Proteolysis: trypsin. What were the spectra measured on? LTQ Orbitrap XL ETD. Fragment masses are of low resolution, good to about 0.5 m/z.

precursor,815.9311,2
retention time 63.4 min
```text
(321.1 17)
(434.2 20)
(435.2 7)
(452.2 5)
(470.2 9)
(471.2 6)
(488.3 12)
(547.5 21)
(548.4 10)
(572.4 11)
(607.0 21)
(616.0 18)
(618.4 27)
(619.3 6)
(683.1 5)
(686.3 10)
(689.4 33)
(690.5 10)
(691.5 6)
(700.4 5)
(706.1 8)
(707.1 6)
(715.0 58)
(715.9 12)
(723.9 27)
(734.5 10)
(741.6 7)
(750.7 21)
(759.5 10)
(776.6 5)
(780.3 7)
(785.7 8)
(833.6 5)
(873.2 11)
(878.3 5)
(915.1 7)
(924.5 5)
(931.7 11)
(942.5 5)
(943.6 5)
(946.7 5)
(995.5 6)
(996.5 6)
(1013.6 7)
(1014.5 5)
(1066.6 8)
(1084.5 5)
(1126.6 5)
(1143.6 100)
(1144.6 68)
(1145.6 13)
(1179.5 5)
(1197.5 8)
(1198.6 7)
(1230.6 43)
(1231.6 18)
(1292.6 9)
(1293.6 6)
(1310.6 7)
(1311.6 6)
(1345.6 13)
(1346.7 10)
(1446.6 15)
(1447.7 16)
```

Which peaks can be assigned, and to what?
321.1 y3, 434.2 y4, 435.2 y4+i, 470.2 b5-18, 488.3 b5, 547.5 y5, 548.4 y5+i, 572.4 y11(2+), 607.0 y12-18(2+), 616.0 y12(2+), 618.4 y6, 619.3 y6+i, 689.4 y7, 690.5 y7+i, 700.4 b7, 715.0 y14-18(2+), 723.9 y14(2+), 759.5 y15(2+), 924.5 b9-18, 931.7 y9, 942.5 b9, 995.5 b10-18, 1013.6 b10, 1014.5 b10+i, 1084.5 b11, 1126.6 y11-17, 1143.6 y11, 1144.6 y11+i, 1179.5 b12-18, 1197.5 b12, 1198.6 b12+i, 1230.6 y12, 1231.6 y12+i, 1292.6 b13-18, 1310.6 b13, 1311.6 b13+i, 1345.6 y13, 1346.7 y13+i, 1446.6 y14, 1447.7 y14+i

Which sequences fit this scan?
IATDSPDELAALLSSK (99%)

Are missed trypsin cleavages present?
None were missed.

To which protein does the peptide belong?
26S proteasome non-ATPase regulatory subunit 11 (psmd11, V5BM17), residues 275 to 290.

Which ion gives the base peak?
You are looking at y11 at m/z 1143.6, which corresponds to the last 11 residues (PDELAALLSSK), charge 1+.